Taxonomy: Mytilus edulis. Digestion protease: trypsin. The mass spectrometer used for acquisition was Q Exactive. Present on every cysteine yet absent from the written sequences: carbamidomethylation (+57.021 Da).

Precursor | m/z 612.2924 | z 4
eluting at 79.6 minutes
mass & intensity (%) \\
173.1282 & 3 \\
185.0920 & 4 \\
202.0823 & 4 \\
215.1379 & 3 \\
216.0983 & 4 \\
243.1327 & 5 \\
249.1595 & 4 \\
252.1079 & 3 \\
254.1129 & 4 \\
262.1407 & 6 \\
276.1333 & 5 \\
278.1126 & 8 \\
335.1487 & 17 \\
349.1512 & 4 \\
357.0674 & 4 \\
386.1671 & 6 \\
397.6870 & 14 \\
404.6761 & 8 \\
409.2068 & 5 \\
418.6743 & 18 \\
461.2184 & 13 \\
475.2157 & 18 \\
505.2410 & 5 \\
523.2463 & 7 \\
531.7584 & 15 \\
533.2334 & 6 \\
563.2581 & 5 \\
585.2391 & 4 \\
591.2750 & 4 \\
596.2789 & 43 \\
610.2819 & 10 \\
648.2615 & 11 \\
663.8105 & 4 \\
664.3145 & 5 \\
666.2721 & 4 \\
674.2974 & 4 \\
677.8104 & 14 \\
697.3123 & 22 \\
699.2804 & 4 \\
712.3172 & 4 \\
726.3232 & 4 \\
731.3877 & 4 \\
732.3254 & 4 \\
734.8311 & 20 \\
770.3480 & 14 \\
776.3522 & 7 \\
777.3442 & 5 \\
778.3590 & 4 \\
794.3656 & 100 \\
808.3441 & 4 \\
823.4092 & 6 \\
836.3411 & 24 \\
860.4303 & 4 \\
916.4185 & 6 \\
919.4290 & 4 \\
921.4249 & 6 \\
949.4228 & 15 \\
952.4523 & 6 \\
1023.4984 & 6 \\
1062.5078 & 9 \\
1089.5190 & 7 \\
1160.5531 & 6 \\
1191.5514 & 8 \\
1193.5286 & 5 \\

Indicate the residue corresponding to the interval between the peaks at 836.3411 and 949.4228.
With a residue mass of 113.0841, leucine or isoleucine (L/I) matches the gap of 113.0817.

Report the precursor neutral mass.
It is 2445.140 Da, since (m/z − 1.00728) × 4 gives that value.

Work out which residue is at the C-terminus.
Lysine, written K.

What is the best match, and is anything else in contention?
{"FQGHDNHILEYNALPSSNFDK": "99%"}

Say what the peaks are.
794.3656 = y7+ | 596.2789 = b10++ | 836.3411 = b7+ | 697.3123 = y6+ | 734.8311 = b12++ | 475.2157 = b8++ | 418.6743 = b7++ | 949.4228 = b8+ | 531.7584 = b9++ | 397.6870 = y7++ | 770.3480 = b13++ | 677.8104 = b11++ | 648.2615 = internal PSSNFD | 610.2819 = y5+ | 1062.5078 = b9+ | 1191.5514 = b10+ | 278.1126 = internal YN | 523.2463 = y4+ | 776.3522 = y7-H2O+ | 921.4249 = a8+ | 533.2334 = internal PSSNF | 386.1671 = internal PSSN | 262.1407 = y2+ | 243.1327 = internal LE | 777.3442 = y7-NH3+ | 505.2410 = y4-H2O+ | 409.2068 = y3+ | 276.1333 = b2+ | 349.1512 = internal YNA | 808.3441 = a7+ | 699.2804 = b6+ | 585.2391 = b5+ | 202.0823 = internal SN | 185.0920 = internal PS | 726.3232 = b12-NH3++ | 215.1379 = internal LE-CO | 252.1079 = internal NH

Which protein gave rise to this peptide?
ATPeF0S (MEDL_53671, A0A8S3UGF6), residues 95 to 115 (other genes whose proteins hold it: 1).

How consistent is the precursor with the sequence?
From the calculated m/z, 612.2910, an error of +2.3 ppm follows.